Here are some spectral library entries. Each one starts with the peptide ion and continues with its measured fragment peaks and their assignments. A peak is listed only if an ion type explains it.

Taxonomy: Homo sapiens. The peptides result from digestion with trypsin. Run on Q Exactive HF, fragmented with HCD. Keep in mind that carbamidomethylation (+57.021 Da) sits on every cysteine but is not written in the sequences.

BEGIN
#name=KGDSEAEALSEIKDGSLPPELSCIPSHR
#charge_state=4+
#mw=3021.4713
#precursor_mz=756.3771
[133.043,5] "immonium C(cam)"
[175.120,12] "y1"
[195.113,8] "internal PP"
[248.635,11] "y4^2"
[260.088,5] "internal GDS"
[324.155,29] "internal PPE"
[399.209,6] "y3"
[437.236,7] "internal LPPE"
[485.247,5] "y8^2"
[496.262,100] "y4"
[588.256,5] "b6"
[598.302,7] "y10^2"
[609.343,16] "y5"
[646.824,39] "y11^2"
[717.306,9] "b7"
[769.379,25] "y6"
[788.340,10] "b8"
[800.384,6] "b16-H2O^2"
[809.378,7] "b16^2"
[856.409,44] "y7"
[856.921,6] "b17-H2O^2"
[865.924,25] "b17^2"
[901.426,19] "b9"
[969.496,16] "y8"
[988.453,6] "b10"
[1027.503,13] "b20^2"
[1098.533,7] "y9"
[1117.496,13] "b11"
[1195.584,23] "y10"
[1230.590,23] "b12"
END
Certainty: 99%

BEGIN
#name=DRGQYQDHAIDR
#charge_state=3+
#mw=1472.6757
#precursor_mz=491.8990
[110.071,100] "immonium H"
[136.076,61] "immonium Y"
[175.119,45] "y1"
[306.168,19] "y5^2"
[403.228,20] "y3"
[453.555,22] "y11^3"
[457.215,20] "b4"
[474.269,55] "y4"
[611.323,17] "y5"
[620.280,17] "b5"
[726.356,12] "y6"
[863.363,27] "b7"
END
Certainty: 99%

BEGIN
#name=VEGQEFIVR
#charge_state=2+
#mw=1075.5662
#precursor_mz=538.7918
[120.081,11] "immonium F"
[175.119,20] "y1"
[186.087,12] "internal GQ"
[201.124,80] "a2"
[229.118,37] "b2"
[274.187,14] "y2"
[387.269,10] "y3"
[534.334,22] "y4"
[663.383,23] "y5"
[848.464,100] "y7"
[959.503,11] "y8-H2O"
[977.501,31] "y8"
END
Certainty: 99%